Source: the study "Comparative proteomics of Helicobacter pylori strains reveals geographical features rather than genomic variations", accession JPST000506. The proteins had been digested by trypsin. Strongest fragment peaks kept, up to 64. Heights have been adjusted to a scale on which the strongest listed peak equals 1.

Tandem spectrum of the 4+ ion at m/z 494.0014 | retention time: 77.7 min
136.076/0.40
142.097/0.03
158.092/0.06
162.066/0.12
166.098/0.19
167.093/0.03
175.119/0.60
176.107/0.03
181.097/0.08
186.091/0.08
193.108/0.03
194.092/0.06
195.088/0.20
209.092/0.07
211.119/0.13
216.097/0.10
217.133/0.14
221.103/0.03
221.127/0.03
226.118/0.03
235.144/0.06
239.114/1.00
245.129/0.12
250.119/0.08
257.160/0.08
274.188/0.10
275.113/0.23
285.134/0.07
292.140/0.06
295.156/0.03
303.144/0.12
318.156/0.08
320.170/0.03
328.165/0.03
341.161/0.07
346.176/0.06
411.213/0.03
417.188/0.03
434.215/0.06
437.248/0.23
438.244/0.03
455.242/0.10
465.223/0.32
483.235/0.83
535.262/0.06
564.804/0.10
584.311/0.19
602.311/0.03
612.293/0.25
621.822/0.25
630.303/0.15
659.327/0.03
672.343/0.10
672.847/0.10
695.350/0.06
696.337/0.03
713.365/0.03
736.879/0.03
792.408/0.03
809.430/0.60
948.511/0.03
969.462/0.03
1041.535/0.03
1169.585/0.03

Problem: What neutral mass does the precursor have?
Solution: Subtract 1.00728 from the m/z and multiply the result by 4: 1971.976 Da.

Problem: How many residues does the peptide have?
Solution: A total of 15 residues.

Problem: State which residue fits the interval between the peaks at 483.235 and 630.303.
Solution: Here the gap is 147.068, a match for phenylalanine (F) with its residue mass of 147.068.

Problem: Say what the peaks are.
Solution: immonium Y 136.076; y1-NH3 158.092; y1 175.119; a2 211.119; int(TN) 216.097; int(PF-CO) 217.133; b2-H2O 221.103; int(PQ) 226.118; b2 239.114; int(PF) 245.129; y2-NH3 257.160; y2 274.188; b3-H2O 318.156; int(YR) 320.170; int(TPF-H2O) 328.165; int(TPF) 346.176; int(NYR) 434.215; y3 437.248; a4 455.242; b4-H2O 465.223; b4 483.235; int(TNYR) 535.262; y8++ 564.804; a5 602.311; b5-H2O 612.293; y9++ 621.822; b5 630.303; y10++ 672.343; y10++ M+1 672.847; y11-H2O++ 736.879; y6-NH3 792.408; y6 809.430; y7-NH3 948.511

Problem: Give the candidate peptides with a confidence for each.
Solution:
1. HTPFFTNYRPQFYVR - 99%

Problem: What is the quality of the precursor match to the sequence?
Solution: Compared with the calculated m/z (494.0009), the error amounts to +1.1 ppm.

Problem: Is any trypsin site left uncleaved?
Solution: Zero missed sites.